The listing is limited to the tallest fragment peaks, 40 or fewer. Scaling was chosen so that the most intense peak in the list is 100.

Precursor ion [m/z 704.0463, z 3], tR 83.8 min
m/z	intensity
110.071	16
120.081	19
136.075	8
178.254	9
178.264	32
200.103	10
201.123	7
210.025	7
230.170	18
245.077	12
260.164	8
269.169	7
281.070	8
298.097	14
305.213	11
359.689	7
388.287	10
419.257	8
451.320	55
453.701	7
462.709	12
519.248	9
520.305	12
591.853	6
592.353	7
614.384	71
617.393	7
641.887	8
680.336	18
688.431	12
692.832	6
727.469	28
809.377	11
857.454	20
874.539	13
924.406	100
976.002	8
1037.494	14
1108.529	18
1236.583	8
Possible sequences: {"[TMTpro]-NTC[Carbamidomethyl]EDIAQFLYK[TMTpro]": "99%"}
Monoisotopic mass: 2109.1062 Da | Bond coverage: 11 of 11 | Order taken from the database: none
Assignments:
110.071	16	unknown
120.081	19	imm. F
136.075	8	imm. Y
178.254	9	unknown
178.264	32	unknown
200.103	10	AQ internal
201.123	7	unknown
210.025	7	unknown
230.170	18	unknown
245.077	12	ED internal
260.164	8	unknown
269.169	7	unknown
281.070	8	unknown
298.097	14	unknown
305.213	11	cleaved tag
359.689	7	unknown
388.287	10	unknown
419.257	8	b1
451.320	55	y1
453.701	7	unknown
462.709	12	unknown
519.248	9	unknown
520.305	12	b2
591.853	6	unknown
592.353	7	unknown
614.384	71	y2
617.393	7	unknown
641.887	8	unknown
680.336	18	b3
688.431	12	unknown
692.832	6	unknown
727.469	28	y3
809.377	11	b4
857.454	20	unknown
874.539	13	y4
924.406	100	b5
976.002	8	unknown
1037.494	14	b6
1108.529	18	b7
1236.583	8	b8

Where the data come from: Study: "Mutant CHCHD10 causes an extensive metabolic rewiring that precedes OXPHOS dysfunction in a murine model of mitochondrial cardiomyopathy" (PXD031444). Derived from Mus musculus. Sample details: material: heart. The proteins were cleaved with trypsin. Fragmentation was carried out by HCD, with Orbitrap Fusion Lumos as the instrument.